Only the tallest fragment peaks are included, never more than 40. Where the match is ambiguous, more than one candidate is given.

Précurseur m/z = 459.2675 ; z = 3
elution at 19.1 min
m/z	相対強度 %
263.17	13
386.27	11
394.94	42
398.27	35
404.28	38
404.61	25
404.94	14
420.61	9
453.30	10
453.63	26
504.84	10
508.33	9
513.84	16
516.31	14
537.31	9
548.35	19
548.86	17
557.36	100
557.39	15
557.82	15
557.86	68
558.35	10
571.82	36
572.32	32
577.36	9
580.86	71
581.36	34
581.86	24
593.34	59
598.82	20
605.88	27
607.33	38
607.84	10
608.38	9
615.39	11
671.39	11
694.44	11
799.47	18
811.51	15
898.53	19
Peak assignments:
263.17	y2
577.36	y5
580.86	y10(2+)
799.47	b7
513.84	b9(2+)
557.36	b10(2+)
605.88	b11(2+)
404.28	b11(3+)
504.84	b9-18(2+)
548.35	b10-18(2+)
453.63	prec-18(3+)
Peptide call: SKVKDQLKVSPF [99%]
Modified residues: none | Mass error: -4.7 ppm | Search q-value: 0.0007 | Specificity: one end was not made by the enzyme | Order not fixed by the main ion series: S1-K2, V3-L7, K8-V9

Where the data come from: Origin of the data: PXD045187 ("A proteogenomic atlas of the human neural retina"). Species of origin: Homo sapiens. Experimental condition: material: neural retina; clinical group: healthy (no visual impairment). The sample was digested using chymotrypsin. The instrument was timsTOF Pro 2. Fragment tolerance: 0.5 m/z.